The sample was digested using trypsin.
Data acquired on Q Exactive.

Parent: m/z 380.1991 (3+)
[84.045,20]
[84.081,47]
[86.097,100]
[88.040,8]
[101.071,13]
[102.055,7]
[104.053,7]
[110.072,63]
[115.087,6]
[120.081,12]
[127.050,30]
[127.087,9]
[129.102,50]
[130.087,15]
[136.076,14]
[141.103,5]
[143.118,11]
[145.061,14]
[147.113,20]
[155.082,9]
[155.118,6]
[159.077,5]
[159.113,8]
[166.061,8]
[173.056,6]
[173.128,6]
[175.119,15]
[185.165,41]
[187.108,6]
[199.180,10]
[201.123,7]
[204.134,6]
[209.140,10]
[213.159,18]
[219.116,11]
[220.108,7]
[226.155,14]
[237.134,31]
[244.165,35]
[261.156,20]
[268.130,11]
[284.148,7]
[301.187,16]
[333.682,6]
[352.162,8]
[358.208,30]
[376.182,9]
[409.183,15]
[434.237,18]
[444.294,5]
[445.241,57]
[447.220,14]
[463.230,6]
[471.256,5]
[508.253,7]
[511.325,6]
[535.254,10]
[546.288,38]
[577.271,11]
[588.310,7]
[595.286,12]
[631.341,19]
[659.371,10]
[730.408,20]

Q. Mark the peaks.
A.
| m/z | ion |
|---|---|
| 147.113 | y1 |
| 244.165 | y2 |
| 301.187 | y3 |
| 358.208 | y4 |
| 445.241 | y5 |
| 631.341 | y7 |
| 730.408 | y8 |
| 434.237 | y9²⁺ |
| 173.056 | b2 |
| 409.183 | b4 |
| 508.253 | b5 |
| 595.286 | b6 |
| 129.102 | y1-H2O |
| 130.087 | y1-NH3 |
| 226.155 | y2-H2O |
| 577.271 | b6-H2O |
| 145.061 | a2 |
| 352.162 | int DVH |
| 84.081 | K-NH3 immonium |
| 88.040 | D immonium |
| 110.072 | H immonium |

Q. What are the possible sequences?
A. GDVHVSVSGGPK
Estimated probability: 0.99

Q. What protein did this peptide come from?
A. Sex hormone-binding globulin (shbg, A0A671VTK7), residues 111 to 122.

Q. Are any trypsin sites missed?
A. None.